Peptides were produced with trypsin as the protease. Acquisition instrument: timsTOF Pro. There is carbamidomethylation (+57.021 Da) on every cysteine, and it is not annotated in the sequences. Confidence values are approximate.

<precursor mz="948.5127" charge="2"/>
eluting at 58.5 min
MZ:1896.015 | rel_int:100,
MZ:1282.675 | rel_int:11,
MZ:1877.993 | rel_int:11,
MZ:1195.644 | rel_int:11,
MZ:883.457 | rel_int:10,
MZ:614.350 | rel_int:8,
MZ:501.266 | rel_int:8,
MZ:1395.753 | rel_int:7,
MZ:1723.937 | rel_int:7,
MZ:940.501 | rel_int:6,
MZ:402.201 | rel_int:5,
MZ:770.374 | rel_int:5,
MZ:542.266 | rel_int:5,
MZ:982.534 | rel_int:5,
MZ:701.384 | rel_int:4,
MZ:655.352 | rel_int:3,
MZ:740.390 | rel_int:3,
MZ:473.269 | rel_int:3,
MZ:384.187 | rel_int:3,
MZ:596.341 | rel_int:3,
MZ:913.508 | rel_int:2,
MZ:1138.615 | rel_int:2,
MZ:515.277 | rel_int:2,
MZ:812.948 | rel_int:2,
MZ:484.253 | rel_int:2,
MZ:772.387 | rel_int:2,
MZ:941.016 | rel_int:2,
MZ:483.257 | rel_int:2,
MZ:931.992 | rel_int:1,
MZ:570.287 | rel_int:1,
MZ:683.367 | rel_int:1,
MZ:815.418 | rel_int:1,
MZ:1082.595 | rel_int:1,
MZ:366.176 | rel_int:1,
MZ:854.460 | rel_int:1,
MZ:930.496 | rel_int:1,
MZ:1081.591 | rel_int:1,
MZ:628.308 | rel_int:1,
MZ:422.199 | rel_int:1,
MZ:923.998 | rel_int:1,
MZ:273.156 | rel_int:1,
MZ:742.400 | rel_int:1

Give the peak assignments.
y5	542.266
y6	655.352
y7	770.374
y8	883.457
y9	982.534
y10	1081.591
y11	1138.615
y12	1195.644
y13	1282.675
y14	1395.753
y17	1723.937
b4	402.201
b5	501.266
b6	614.350
b7	701.384
b9	815.418
b4-H2O	384.187
b5-H2O	483.257
b6-H2O	596.341
b7-H2O	683.367
b8-H2O	740.390
a5	473.269
prec	1896.015
y10 isotope	1082.595

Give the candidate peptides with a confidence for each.
ATTQVLSGGVVLDLSHGNK (prob. 0.99)

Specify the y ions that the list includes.
y5, y6, y7, y8, y9, y10, y11, y12, y13, y14 and y17.

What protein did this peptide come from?
Complement component 1, q subcomponent, A chain (c1qa, A0A673ZZC4, Salmo trutta), residues 194 to 212.